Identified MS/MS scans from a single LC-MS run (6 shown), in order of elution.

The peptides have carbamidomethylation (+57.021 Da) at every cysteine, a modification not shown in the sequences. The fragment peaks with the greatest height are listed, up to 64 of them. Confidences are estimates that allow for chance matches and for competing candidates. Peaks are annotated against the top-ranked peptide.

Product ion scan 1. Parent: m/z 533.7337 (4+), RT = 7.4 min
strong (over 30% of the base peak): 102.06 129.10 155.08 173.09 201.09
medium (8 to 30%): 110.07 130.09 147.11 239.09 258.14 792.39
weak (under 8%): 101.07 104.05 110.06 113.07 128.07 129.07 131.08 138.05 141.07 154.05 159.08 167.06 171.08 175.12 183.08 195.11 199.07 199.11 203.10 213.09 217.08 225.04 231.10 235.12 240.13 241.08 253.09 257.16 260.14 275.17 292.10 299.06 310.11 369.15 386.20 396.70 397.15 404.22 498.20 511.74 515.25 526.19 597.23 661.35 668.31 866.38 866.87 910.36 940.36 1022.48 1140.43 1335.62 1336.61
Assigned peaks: immonium Q (101.07), immonium E (102.06), immonium M (104.05), immonium H (110.07), y1-H2O+ (129.10), y1-NH3+ (130.09), y1+ (147.11), y2-H2O+ (257.16), y2-NH3+ (258.14), y2+ (275.17), int GDH (310.11), y3-H2O+ (386.20), y6++ (396.70), int SGDH (397.15), y3+ (404.22), b10++ (498.20), y8++ (511.74), y4-H2O+ (515.25), y5+ (661.35), y11++ (668.31), y6+ (792.39), y15++ (866.38), y8+ (1022.48), y11+ (1335.62)
Top hit: [Acetyl]-AEASSGDHPTDTEMKEEQK - almost certain

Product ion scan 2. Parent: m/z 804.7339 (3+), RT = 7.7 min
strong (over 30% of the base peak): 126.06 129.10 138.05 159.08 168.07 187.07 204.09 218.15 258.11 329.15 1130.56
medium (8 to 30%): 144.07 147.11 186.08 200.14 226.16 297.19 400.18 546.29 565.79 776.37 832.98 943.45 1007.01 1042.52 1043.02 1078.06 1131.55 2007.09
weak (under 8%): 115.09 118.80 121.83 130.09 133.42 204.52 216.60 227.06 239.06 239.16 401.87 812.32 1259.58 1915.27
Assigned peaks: y1-H2O+ (129.10), y1-NH3+ (130.09), y1+ (147.11), a2+ (159.08), b2+ (187.07), y2-H2O+ (200.14), y2+ (218.15), int PK (226.16), b3+ (258.11), int APK (297.19), b4+ (329.15), b5+ (400.18), y6+ (546.29), y11++ (565.79), y8+ (776.37), y19++ (1007.01), y20++ (1042.52), y21++ (1078.06), y11+ (1130.56)
Top hit: DAAAAKEEAPKAEPEKTEGAAEAK - highly likely

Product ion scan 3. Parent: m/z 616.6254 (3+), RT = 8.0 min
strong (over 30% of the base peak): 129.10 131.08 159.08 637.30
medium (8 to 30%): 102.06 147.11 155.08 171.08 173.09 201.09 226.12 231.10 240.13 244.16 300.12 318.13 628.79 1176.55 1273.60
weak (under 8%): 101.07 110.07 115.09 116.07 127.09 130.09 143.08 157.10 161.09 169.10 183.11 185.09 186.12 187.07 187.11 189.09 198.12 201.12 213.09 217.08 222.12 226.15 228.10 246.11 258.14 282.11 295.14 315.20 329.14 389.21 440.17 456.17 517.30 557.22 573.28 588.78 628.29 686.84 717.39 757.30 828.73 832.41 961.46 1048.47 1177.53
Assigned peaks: immonium Q (101.07), immonium E (102.06), int PG-CO (127.09), y1-H2O+ (129.10), y1-NH3+ (130.09), a2+ (131.08), y1+ (147.11), int PG (155.08), b2+ (159.08), int ST-CO (161.09), int ST-H2O (171.08), int AE-CO (173.09), int DA (187.07), int ST (189.09), int AE (201.09), int TE-H2O (213.09), int SE (217.08), int PGA (226.12), b3-H2O+ (228.10), int TE (231.10), b3+ (246.11), y2-NH3+ (258.14), int STE-H2O (300.12), int STE (318.13), b4-H2O+ (329.14), y3+ (389.21), y4+ (517.30), int PGASED (557.22), y11++ (588.78), y12-H2O++ (628.29), y12-NH3++ (628.79), y12++ (637.30), y13++ (686.84), y6+ (717.39), y7+ (832.41), y8+ (961.46), y11+ (1176.55), y12+ (1273.60)
Top hit: SASTEVPGASEDAEKNQK - almost certain

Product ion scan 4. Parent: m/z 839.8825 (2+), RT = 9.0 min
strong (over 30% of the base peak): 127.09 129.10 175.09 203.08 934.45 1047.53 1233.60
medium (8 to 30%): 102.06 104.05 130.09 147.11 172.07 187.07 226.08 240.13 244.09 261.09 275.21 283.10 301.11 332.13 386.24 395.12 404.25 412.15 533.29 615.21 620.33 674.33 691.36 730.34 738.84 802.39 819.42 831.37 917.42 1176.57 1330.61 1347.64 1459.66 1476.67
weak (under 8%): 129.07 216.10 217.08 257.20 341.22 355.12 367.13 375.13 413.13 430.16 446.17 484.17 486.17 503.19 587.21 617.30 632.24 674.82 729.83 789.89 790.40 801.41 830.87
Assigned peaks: immonium E (102.06), immonium M (104.05), y1-H2O+ (129.10), y1-NH3+ (130.09), y1+ (147.11), int NG (172.07), a2+ (175.09), int GE (187.07), b2+ (203.08), int EN-CO (216.10), int SE (217.08), int EN-H2O (226.08), int EN (244.09), y2-H2O+ (257.20), int ME (261.09), y2+ (275.21), int ENG-H2O (283.10), int ENG (301.11), b3+ (332.13), int MEN (375.13), y3-H2O+ (386.24), y3+ (404.25), int ENGE (430.16), b4+ (446.17), b5-NH3+ (486.17), b5+ (503.19), y4+ (533.29), b6-NH3+ (615.21), y11++ (617.30), y5+ (620.33), b6+ (632.24), y12++ (674.33), y6+ (691.36), y13-H2O++ (729.83), y13-NH3++ (730.34), y13++ (738.84), y7-H2O+ (801.41), y7-NH3+ (802.39), y7+ (819.42), precursor-NH3++ (831.37), y8-NH3+ (917.42), y8+ (934.45), y9+ (1047.53), y10+ (1176.57), y11+ (1233.60), y12-NH3+ (1330.61), y12+ (1347.64), y13-NH3+ (1459.66), y13+ (1476.67)
Top hit: AMENGEIDQASEEKK - almost certain

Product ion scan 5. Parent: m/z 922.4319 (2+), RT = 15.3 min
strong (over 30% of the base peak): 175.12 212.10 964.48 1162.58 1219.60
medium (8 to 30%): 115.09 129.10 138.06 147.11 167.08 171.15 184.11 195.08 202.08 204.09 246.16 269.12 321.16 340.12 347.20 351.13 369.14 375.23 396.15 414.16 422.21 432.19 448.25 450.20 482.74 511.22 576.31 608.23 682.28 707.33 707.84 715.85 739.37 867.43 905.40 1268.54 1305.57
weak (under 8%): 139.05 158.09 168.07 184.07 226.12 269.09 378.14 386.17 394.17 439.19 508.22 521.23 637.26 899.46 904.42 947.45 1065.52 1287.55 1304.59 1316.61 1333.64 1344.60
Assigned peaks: y1-NH3+ (158.09), y1+ (175.12), int SN-H2O (184.07), int NP-CO (184.11), b2-H2O+ (195.08), int SN (202.08), int NP (212.10), int PQ (226.12), y2+ (246.16), int PNG (269.12), y3+ (347.20), a4+ (386.17), b4-H2O+ (396.15), b4+ (414.16), y4+ (448.25), y8++ (482.74), b5+ (511.22), int QYQT (521.23), y5+ (576.31), b6-NH3+ (608.23), b7+ (682.28), y13++ (715.85), y6+ (739.37), y7+ (867.43), y8-NH3+ (947.45), y8+ (964.48), y10+ (1162.58), y11+ (1219.60), b12+ (1268.54), y12-NH3+ (1316.61), y12+ (1333.64)
Top hit: [Gln->pyro-Glu]-QTSNPNGPTPQYQTTAR - almost certain

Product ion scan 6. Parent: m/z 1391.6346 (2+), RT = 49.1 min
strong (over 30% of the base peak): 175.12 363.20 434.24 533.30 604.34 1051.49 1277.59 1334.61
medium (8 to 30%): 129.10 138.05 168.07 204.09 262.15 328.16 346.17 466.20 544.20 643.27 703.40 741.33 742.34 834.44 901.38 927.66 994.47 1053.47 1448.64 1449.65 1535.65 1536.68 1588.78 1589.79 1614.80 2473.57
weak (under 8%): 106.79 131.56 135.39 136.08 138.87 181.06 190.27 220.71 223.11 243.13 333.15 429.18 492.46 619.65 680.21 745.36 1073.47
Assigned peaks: y1+ (175.12), y2+ (262.15), b5+ (328.16), y3-NH3+ (346.17), y3+ (363.20), y4+ (434.24), y5+ (533.30), y6+ (604.34), y7+ (703.40), y8+ (834.44), y9+ (994.47), y10+ (1051.49), y12+ (1277.59), b15+ (1334.61), b16+ (1448.64), b16+ isotope (1449.65)
Top hit: GAGAASSTDSLDTLSNGPEGCMVAVATSR - almost certain

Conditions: Taxonomy: Homo sapiens. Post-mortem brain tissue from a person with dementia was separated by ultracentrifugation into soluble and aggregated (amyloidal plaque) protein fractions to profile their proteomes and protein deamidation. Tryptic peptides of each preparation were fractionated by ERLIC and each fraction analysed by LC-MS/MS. Recorded for this sample: run type: fraction series; material: post-mortem brain tissue; clinical group: dementia; fraction: ERLIC fraction 11. Proteins were proteolysed with trypsin. Fragmentation by HCD.